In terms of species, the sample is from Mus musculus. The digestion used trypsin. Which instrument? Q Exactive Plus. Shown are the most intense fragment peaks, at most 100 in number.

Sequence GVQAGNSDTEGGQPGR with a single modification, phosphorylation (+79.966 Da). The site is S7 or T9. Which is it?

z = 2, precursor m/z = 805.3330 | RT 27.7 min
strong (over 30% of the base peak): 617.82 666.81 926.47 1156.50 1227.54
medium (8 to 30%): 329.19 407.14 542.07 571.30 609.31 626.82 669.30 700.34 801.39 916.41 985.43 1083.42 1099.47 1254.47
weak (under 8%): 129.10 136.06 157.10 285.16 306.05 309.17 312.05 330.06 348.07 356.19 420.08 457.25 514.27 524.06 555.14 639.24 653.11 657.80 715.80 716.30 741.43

S7 fits y8 at 801.39 and y9 at 916.41; the alternative, T9, fails to. Position of the modification: S7. Written out: GVQAGNS(ph)DTEGGQPGR.

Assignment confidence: firm
Interpreted peaks: 1156.50 y12-H3PO4, 1227.54 y13-H3PO4, 985.43 y10-H3PO4, 1254.47 y12, 801.39 y8, 571.30 y6, 1099.47 y11-H3PO4, 329.19 y3, 916.41 y9, 700.34 y7, 1083.42 y10, 285.16 b3, 514.27 y5, 356.19 b4, 129.10 a2, 457.25 y4, 157.10 b2